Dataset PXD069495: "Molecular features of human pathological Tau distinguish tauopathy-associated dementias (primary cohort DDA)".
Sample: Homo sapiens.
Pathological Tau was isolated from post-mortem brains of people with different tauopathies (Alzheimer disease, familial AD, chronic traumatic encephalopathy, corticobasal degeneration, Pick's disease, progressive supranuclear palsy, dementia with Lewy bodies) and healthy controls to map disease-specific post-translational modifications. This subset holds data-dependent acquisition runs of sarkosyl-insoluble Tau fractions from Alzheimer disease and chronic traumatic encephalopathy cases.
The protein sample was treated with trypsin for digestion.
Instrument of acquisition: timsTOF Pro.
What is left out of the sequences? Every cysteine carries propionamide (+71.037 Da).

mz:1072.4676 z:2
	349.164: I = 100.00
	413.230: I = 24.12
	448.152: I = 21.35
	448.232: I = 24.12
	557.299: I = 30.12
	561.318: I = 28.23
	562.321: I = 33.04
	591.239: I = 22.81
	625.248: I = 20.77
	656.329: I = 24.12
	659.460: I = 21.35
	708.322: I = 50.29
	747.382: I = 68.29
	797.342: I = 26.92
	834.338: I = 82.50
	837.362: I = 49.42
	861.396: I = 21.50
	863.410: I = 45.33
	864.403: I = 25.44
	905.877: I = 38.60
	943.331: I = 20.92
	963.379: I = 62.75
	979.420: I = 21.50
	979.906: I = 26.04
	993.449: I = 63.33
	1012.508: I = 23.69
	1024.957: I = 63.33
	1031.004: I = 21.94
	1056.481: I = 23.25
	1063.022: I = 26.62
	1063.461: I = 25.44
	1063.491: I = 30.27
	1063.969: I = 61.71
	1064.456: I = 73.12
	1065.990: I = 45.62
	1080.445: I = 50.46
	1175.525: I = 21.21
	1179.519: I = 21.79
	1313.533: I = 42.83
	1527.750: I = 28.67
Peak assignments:
349.164,y2+
448.232,y3+
561.318,y4+
708.322,b7+
747.382,y6+
837.362,b8+
905.877,y16++
979.420,y17++
993.449,y8+
1063.461,precursor-H2O++
1063.969,precursor-NH3++
1080.445,b10+
1179.519,y10+
Candidates:
  VSFASTDEQDAMDGELVCR [0.99]
Elemental formula: C87H138N24O35S2; Intensity explained: 40%; Species: Homo sapiens; Residues whose order the peaks leave open: V1-S2, A4-D7, M12-D13, G14-E15, C18-R19